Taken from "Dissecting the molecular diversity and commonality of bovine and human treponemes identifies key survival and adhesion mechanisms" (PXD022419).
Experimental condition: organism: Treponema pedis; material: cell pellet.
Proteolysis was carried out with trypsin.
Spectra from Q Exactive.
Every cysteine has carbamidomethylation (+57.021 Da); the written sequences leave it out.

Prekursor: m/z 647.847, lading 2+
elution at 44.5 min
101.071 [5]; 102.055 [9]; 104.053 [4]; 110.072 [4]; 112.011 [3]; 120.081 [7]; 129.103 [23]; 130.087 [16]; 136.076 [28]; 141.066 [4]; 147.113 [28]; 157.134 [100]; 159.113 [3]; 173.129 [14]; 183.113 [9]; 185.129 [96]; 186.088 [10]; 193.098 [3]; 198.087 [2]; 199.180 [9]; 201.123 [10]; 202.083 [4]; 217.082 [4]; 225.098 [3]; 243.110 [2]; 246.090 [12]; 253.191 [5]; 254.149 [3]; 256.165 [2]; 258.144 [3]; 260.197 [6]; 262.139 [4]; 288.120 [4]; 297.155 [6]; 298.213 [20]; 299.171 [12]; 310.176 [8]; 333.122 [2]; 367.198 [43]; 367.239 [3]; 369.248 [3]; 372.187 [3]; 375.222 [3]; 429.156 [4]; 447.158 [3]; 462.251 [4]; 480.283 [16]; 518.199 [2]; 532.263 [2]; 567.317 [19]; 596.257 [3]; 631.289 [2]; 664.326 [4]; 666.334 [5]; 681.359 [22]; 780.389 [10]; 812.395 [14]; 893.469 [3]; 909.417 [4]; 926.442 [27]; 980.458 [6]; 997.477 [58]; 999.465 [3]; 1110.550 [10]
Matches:
1. ALIANMNSIGYK, probability 99%
Mods: none
Elemental formula: C57H95N15O17S
Calculated mass: 1293.6751 Da
Share of listed intensity explained: 81%
Cleavages seen: 10 of 11
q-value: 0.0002
Observed mass: 1293.679 Da
What each peak is:
101.071 [5] <?>; 102.055 [9] <?>; 104.053 [4] <immonium M>; 110.072 [4] <?>; 112.011 [3] <?>; 120.081 [7] <?>; 129.103 [23] <y1-H2O>; 130.087 [16] <y1-NH3>; 136.076 [28] <immonium Y>; 141.066 [4] <?>; 147.113 [28] <y1>; 157.134 [100] <a2>; 159.113 [3] <?>; 173.129 [14] <SI-CO internal>; 183.113 [9] <SI-H2O internal>; 185.129 [96] <b2>; 186.088 [10] <AN internal>; 193.098 [3] <?>; 198.087 [2] <?>; 199.180 [9] <?>; 201.123 [10] <SI internal>; 202.083 [4] <NS internal>; 217.082 [4] <?>; 225.098 [3] <?>; 243.110 [2] <?>; 246.090 [12] <NM internal>; 253.191 [5] <?>; 254.149 [3] <?>; 256.165 [2] <?>; 258.144 [3] <SIG internal>; 260.197 [6] <?>; 262.139 [4] <?>; 288.120 [4] <?>; 297.155 [6] <?>; 298.213 [20] <b3>; 299.171 [12] <IAN internal>; 310.176 [8] <y2>; 333.122 [2] <MNS internal>; 367.198 [43] <y3>; 367.239 [3] <?>; 369.248 [3] <b4>; 372.187 [3] <NSIG internal>; 375.222 [3] <?>; 429.156 [4] <?>; 447.158 [3] <?>; 462.251 [4] <?>; 480.283 [16] <y4>; 518.199 [2] <?>; 532.263 [2] <?>; 567.317 [19] <y5>; 596.257 [3] <?>; 631.289 [2] <?>; 664.326 [4] <y6-NH3>; 666.334 [5] <?>; 681.359 [22] <y6>; 780.389 [10] <?>; 812.395 [14] <y7>; 893.469 [3] <?>; 909.417 [4] <y8-NH3>; 926.442 [27] <y8>; 980.458 [6] <y9-NH3>; 997.477 [58] <y9>; 999.465 [3] <?>; 1110.550 [10] <?>